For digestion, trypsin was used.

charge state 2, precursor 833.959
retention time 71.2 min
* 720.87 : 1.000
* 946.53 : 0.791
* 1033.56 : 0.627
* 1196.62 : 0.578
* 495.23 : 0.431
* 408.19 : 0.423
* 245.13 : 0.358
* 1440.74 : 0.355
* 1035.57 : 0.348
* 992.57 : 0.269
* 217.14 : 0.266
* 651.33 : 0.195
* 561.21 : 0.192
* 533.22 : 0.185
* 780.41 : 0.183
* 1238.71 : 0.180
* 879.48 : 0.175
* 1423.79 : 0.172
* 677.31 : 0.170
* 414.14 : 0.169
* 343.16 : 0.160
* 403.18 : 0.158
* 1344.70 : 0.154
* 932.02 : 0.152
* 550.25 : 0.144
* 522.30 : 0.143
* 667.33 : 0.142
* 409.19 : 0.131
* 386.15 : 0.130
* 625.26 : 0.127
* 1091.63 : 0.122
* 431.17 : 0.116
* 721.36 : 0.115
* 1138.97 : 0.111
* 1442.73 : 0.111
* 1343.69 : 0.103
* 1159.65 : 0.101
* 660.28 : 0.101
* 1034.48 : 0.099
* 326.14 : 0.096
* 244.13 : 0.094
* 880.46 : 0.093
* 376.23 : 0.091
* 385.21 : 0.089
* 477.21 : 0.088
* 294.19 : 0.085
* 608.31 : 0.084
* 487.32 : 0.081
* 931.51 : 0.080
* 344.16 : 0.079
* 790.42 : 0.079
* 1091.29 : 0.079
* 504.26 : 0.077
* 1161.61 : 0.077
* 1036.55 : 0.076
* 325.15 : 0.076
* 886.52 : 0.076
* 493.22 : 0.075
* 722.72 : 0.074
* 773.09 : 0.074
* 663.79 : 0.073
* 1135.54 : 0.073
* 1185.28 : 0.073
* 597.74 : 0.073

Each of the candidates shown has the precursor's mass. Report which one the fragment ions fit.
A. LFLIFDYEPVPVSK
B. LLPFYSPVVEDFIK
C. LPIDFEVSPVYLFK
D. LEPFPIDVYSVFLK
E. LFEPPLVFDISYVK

Option B, LLPFYSPVVEDFIK.

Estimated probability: 0.99
Fragment ions: 408.19: internal PFY | 495.23: internal PFYS | 522.30: y4 | 651.33: y5 | 720.87: y12^2+ | 946.53: y8 | 1033.56: y9 | 1196.62: y10 | 1343.69: y11 | 1344.70: y11 M+1 | 1440.74: y12